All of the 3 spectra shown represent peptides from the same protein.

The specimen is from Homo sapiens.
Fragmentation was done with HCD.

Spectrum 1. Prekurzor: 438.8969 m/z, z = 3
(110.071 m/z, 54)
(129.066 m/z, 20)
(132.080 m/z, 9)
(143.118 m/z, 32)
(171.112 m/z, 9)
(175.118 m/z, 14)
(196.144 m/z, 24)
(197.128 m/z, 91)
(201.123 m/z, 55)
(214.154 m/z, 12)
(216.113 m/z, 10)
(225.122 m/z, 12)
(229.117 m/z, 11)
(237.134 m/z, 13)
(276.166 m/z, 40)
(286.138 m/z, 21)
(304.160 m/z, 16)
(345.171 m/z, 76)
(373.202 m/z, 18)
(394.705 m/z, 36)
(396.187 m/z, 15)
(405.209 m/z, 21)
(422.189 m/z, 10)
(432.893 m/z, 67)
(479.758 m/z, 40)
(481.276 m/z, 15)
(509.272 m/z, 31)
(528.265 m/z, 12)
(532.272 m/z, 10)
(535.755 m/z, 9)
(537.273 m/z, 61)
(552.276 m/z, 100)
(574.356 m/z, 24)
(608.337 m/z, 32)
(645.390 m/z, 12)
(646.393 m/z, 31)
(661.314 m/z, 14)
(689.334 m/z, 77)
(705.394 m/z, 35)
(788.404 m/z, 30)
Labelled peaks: 175.118 y(1)+ +R; 276.166 y(2)+ +T; 405.209 y(3)+ +E; 552.276 y(4)+ +F; 689.334 y(5)+ +H; 345.171 y(5)++; 788.404 y(6)+ +V; 394.705 y(6)++; 479.758 y(8)++ +GI; 537.273 y(9)++ +D; 528.265 y(9)-H2O++; 225.122 b(2)-NH3+; 396.187 b(4)-H2O+; 509.272 b(5)-H2O+; 608.337 b(6)-H2O+; 373.202 b(7)-H2O++; 214.154 a(2)+; 432.893 precursor-H2O+++; 143.118 int GI-CO; 171.112 int GI; 201.123 int ID-CO; 229.117 int ID; 237.134 int VH; 286.138 int IDG; 110.071 H immonium
Peptide call: QIDGIVHFETR
Assignment confidence: 99%

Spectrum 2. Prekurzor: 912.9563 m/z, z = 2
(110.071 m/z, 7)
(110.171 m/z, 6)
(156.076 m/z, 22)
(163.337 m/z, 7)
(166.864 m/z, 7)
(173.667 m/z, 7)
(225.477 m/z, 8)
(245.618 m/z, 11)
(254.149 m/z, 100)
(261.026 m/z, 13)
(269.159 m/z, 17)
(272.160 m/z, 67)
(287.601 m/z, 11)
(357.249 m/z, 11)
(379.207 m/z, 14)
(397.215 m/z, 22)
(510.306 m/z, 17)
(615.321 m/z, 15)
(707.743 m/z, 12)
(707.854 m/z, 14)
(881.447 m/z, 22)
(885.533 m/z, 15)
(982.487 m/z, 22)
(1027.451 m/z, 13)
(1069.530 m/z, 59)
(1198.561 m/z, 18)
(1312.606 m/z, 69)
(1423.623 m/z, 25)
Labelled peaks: 156.076 y(1)+ +H; 269.159 y(2)+ +I; 397.215 y(3)+ +Q; 510.306 y(4)+ +L; 881.447 y(7)+ +NEQ; 982.487 y(8)+ +T; 1069.530 y(9)+ +S; 1198.561 y(10)+ +E; 1312.606 y(11)+ +N; 272.160 b(3)+ +ASL; 379.207 y(3)-H2O+; 1423.623 y(12)-NH3+; 254.149 b(3)-H2O+; 110.071 H immonium
Peptide call: ASLLQNESTNEQLQIH
Assignment confidence: 99%

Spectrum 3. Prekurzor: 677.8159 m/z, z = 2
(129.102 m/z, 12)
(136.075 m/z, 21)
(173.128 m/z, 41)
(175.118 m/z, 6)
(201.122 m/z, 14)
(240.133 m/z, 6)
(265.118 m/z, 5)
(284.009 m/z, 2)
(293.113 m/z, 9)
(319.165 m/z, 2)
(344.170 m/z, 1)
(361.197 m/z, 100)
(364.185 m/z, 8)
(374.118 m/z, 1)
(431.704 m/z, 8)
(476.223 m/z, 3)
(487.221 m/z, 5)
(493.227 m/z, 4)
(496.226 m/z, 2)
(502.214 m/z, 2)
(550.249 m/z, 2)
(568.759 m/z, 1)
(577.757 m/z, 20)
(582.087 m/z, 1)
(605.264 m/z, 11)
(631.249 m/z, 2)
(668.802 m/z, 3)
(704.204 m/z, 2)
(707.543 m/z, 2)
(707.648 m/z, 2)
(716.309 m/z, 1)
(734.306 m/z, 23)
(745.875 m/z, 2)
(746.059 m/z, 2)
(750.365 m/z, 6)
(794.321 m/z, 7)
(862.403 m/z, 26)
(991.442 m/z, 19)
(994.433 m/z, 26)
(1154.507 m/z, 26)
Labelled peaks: 175.118 y(1)+ +R; 361.197 y(2)+ +W; 476.223 y(3)+ +D; 605.264 y(4)+ +E; 734.306 y(5)+ +E; 862.403 y(6)+ +K; 431.704 y(6)++; 991.442 y(7)+ +E; 496.226 y(7)++; 1154.507 y(8)+ +Y; 577.757 y(8)++; 201.122 b(2)+ +SI; 364.185 b(3)+ +Y; 493.227 b(4)+ +E; 750.365 b(6)+ +KE; 994.433 b(8)+ +ED; 344.170 y(2)-NH3+; 487.221 y(7)-H2O++; 173.128 a(2)+; 265.118 int YE-CO; 293.113 int YE; 374.118 int EED; 502.214 int KEED; 550.249 int YEKE; 136.075 Y immonium
Peptide call: SIYEKEEDWR
Assignment confidence: 99%

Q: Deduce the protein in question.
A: COP9 signalosome complex subunit 4 (COPS4, Q9BT78).

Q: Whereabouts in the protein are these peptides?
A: SIYEKEEDWR (112-121), ASLLQNESTNEQLQIH (171-186), QIDGIVHFETR (354-364).

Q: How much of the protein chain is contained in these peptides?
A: 37 of 406 amino acid residues (9%).